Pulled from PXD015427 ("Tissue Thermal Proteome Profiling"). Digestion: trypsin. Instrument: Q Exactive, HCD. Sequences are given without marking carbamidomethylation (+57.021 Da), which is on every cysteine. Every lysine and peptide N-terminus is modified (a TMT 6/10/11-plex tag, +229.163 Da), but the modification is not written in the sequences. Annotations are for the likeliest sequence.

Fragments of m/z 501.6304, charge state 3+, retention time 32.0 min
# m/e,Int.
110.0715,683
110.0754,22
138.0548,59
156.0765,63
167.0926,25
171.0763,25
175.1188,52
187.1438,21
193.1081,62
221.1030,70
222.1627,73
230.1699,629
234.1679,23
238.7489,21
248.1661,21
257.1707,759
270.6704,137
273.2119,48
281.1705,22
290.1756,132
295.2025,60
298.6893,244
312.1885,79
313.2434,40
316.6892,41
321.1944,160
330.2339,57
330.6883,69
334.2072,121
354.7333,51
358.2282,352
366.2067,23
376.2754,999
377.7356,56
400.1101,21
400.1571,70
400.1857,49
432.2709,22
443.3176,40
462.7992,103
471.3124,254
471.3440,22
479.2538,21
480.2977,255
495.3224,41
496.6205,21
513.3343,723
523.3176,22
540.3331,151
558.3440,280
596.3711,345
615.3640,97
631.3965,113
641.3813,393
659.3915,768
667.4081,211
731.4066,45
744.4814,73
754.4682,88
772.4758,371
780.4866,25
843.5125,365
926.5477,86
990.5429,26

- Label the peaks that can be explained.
  y1 +K 376.2754
y2 +H 513.3343
y2++ 257.1707
y3++ +M[Oxidation] 330.6883
y4 +A 731.4066
y4++ 366.2067
b1 +Q 358.2282
b2 +I 471.3124
b3 +S 558.3440
b4 +T 659.3915
b5 +L 772.4758
b6 +A 843.5125
b7 +M[Oxidation] 990.5429
y2-H2O 495.3224
y3-CH4SO 596.3711
y3-CH4SO++ 298.6893
y4-CH4SO 667.4081
y4-CH4SO++ 334.2072
y5-CH4SO 780.4866
b3-H2O 540.3331
b4-H2O 641.3813
b5-H2O 754.4682
b7-CH4SO 926.5477
a1 330.2339
a2 443.3176
a4 631.3965
a5 744.4814
precursor-CH4SO+++ 480.2977
H immonium 110.0715
whole tag 230.1699

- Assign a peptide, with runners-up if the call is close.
  QISTLAM[Oxidation]HK [near certain, 99%]

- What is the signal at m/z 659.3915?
  The identity of the m/z 659.3915 peak is b4: the first 4 residues (QIST), charge 1+.